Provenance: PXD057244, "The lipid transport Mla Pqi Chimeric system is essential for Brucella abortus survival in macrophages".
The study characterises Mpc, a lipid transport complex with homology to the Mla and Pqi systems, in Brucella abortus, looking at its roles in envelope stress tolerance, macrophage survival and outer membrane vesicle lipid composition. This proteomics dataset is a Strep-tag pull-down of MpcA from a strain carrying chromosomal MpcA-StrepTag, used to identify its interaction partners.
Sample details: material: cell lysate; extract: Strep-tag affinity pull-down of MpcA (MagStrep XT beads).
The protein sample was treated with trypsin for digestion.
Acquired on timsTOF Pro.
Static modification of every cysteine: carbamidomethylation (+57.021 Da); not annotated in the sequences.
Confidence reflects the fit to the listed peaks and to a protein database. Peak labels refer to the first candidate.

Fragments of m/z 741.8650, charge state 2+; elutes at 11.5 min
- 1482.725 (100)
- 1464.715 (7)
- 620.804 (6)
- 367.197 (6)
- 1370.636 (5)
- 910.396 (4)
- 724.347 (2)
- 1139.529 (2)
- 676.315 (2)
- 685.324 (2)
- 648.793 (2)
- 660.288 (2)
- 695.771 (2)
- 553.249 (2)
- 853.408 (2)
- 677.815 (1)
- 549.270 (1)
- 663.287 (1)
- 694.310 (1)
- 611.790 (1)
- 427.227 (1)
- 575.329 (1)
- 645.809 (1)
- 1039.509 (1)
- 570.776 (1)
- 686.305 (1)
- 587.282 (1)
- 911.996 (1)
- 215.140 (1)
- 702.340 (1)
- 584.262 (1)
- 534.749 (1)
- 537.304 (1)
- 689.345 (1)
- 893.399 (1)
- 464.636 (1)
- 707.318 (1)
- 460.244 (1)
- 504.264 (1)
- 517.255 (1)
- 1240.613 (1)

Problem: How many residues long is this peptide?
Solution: 13 residues.

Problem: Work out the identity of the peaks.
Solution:
  367.197 y(3)
  504.264 y(4)
  910.396 y(8)
  1139.529 y(10)
  1240.613 y(11)
  620.804 y(11)²⁺
  685.324 y(12)²⁺
  587.282 b(11)²⁺
  611.790 y(11)-H2O²⁺
  676.315 y(12)-H2O²⁺
  660.288 b(12)-NH3²⁺
  215.140 a(2)
  1482.725 p

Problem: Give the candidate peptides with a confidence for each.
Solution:
1. IETTKGDYAHGYK | 99%

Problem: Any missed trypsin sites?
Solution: 1, on the C-terminal side of K5.